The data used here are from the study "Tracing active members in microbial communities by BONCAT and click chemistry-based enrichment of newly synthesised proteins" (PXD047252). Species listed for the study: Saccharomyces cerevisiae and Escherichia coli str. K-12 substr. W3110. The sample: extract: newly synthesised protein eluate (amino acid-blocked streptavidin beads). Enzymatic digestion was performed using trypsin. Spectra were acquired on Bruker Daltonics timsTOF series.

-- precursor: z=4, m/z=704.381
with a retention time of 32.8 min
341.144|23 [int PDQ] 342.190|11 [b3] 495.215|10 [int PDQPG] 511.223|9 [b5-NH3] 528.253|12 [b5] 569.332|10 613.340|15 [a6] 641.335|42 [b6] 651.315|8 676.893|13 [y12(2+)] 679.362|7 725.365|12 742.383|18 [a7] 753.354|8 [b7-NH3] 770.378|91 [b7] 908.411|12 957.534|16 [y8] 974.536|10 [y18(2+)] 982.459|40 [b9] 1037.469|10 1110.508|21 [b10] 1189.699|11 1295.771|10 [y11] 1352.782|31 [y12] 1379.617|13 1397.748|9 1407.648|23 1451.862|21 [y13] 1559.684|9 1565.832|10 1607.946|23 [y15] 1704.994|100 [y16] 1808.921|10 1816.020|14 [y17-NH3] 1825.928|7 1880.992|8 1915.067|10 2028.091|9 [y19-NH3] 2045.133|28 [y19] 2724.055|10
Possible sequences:
* NAREGIEPDQPGVVGPIKQIEALQQK (prob. 90%)
PTMs: none
Protein match: Aconitate hydratase B (acnB, P36683)
Position in protein: 204-229
Protein's organism: Escherichia coli